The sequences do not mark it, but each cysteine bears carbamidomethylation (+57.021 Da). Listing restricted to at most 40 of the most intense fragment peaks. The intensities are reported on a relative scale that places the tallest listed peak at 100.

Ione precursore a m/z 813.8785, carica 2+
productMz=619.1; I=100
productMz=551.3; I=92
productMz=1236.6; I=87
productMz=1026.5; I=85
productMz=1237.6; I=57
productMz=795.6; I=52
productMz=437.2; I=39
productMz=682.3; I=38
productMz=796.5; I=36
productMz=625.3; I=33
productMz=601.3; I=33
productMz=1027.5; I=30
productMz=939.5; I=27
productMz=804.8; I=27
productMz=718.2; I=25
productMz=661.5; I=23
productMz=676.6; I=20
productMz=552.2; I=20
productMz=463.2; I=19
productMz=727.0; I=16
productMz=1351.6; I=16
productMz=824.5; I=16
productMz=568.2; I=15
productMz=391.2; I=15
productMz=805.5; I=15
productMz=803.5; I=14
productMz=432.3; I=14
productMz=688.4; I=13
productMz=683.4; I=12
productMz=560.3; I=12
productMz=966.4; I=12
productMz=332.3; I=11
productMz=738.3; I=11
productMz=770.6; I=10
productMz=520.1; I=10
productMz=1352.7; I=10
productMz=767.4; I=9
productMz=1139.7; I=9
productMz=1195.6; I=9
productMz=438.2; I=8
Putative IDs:
* SSTDPISDYTQGVEK - confident
Modified residues: none
Formula: C68H107N17O29
Monoisotopic mass: 1625.7421 Da
Precursor mass error: +0.2 ppm
Bonds covered: 11 of 14
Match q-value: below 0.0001
Measured neutral mass: 1625.742 Da
Identified fragments: 432.3 -> y4 | 560.3 -> y5 | 661.5 -> y6 | 824.5 -> y7 | 939.5 -> y8 | 1026.5 -> y9 | 1139.7 -> y10 | 1236.6 -> y11 | 619.1 -> y11 2+ | 676.6 -> y12 2+ | 727.0 -> y13 2+ | 770.6 -> y14 2+ | 391.2 -> b4 | 601.3 -> b6 | 688.4 -> b7 | 803.5 -> b8 | 966.4 -> b9 | 1195.6 -> b11 | 1351.6 -> y12 or b13 | 804.8 -> parent-H2O 2+ | 1027.5 -> y9 M+1 | 1237.6 -> y11 M+1

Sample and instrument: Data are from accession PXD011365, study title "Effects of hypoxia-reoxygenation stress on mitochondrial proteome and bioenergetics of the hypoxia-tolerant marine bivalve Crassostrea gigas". This sample is of Magallana gigas origin. Experimental condition: material: gill mitochondria; extract: phosphoprotein-enriched mitochondrial proteins. The digest was prepared with trypsin. Expect fragment mass errors of up to 0.5 m/z.